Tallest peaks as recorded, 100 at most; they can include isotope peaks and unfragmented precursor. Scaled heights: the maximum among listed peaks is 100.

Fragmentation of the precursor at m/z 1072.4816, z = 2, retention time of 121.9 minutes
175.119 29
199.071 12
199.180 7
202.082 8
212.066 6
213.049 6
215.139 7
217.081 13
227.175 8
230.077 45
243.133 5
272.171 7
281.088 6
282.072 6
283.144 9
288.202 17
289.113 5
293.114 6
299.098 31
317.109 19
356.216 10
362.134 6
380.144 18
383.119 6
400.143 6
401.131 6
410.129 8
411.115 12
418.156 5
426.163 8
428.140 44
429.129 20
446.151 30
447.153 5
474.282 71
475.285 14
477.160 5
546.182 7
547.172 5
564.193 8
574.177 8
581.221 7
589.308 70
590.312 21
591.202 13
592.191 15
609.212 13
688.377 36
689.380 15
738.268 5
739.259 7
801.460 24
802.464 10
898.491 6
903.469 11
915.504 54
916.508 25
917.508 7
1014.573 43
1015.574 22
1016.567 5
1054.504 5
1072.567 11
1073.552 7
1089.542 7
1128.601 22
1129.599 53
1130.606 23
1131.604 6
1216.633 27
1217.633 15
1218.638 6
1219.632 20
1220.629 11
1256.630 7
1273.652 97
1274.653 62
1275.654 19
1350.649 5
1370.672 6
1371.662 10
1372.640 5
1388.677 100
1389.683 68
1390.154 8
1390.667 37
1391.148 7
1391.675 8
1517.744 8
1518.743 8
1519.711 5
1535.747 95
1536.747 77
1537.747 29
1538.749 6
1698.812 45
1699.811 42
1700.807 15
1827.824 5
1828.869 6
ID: DNSEYFDGSDVNLVDWLR, probability 0.99
PTMs: none
Elemental formula: C94H134N24O34
Monoisotopic mass: 2142.9494 Da
Mass error: -0.4 ppm
Share of listed intensity explained: 83%
Backbone bonds with an ion: 16 of 17
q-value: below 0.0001
Source protein: ABC efflux transporter ATP-binding protein (BATR1942_04980, A0ABN3Z7D6)
Location: 390-407
Observed mass: 2142.949 Da
What each peak is: 175.119 y1+, 199.071 internal-SE-H2O, 202.082 a2+, 212.066 b2-H2O+, 213.049 b2-NH3+, 217.081 internal-SE, 230.077 b2+, 288.202 y2+, 289.113 a3+, 293.114 internal-EY, 299.098 b3-H2O+, 317.109 b3+, 362.134 internal-SEY-H2O, 380.144 internal-SEY, 418.156 a4+, 426.163 internal-YFD, 428.140 b4-H2O+, 429.129 b4-NH3+, 446.151 b4+, 447.153 b4+ M+1, 474.282 y3+, 475.285 y3+ M+1, 581.221 a5+, 589.308 y4+, 590.312 y4+ M+1, 591.202 b5-H2O+, 592.191 b5-NH3+, 609.212 b5+, 688.377 y5+, 689.380 y5+ M+1, 738.268 b6-H2O+, 739.259 b6-NH3+, 801.460 y6+, 802.464 y6+ M+1, 915.504 y7+, 916.508 y7+ M+1, 917.508 y7+ M+2, 1014.573 y8+, 1015.574 y8+ M+1, 1129.599 y9+, 1130.606 y9+ M+1, 1131.604 y9+ M+2, 1216.633 y10+, 1217.633 y10+ M+1, 1218.638 y10+ M+2, 1256.630 y11-NH3+, 1273.652 y11+, 1274.653 y11+ M+1, 1275.654 y11+ M+2, 1370.672 y12-H2O+, 1371.662 y12-NH3+, 1388.677 y12+, 1389.683 y12+ M+1, 1517.744 y13-H2O+, 1518.743 y13-H2O+ M+1, 1535.747 y13+, 1536.747 y13+ M+1, 1537.747 y13+ M+2, 1538.749 y13+ M+3, 1698.812 y14+, 1699.811 y14+ M+1, 1700.807 y14+ M+2

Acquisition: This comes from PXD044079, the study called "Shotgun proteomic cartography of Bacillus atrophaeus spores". The sample comes from Bacillus atrophaeus ATCC 9372. The protease used was trypsin. Acquired on Q Exactive HF.